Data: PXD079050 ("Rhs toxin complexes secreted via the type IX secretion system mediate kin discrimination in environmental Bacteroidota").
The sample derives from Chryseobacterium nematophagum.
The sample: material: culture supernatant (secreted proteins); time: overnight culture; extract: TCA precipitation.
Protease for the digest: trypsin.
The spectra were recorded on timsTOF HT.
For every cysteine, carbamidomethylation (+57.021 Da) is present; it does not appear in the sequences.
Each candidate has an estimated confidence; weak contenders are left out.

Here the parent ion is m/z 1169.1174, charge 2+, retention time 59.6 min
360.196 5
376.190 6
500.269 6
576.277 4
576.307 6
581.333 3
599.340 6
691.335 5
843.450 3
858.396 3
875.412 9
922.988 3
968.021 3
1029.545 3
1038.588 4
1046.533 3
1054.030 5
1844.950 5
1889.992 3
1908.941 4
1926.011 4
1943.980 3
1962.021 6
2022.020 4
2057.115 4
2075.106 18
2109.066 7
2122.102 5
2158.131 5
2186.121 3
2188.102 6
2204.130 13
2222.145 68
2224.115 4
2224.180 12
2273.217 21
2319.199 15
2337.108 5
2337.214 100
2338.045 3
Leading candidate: VTIADVNQSNGVIHVVDTVLM(+15.99)P
Posterior probability: 0.90
Calculated mass: 2336.2046 Da
Error: +6.7 ppm
Intensity explained: 65%
Cleavages seen: 7 of 21
Order taken from the database: V1-D5, N7-V16, T18-V19
Matched peaks: 376.19 [y(3)]; 576.31 [y(5)]; 691.34 [y(6)]; 500.27 [b(5)]; 599.34 [b(6)]; 1962.02 [b(19)]; 2075.11 [b(20)]; 2222.15 [b(21)]; 581.33 [b(6)-H2O]; 1844.95 [b(18)-H2O]; 922.99 [b(18)-H2O++]; 2057.12 [b(20)-H2O]; 1029.55 [b(20)-NH3++]; 2204.13 [b(21)-H2O]; 2337.21 [prec]; 360.20 [int(VLM(+15.99))]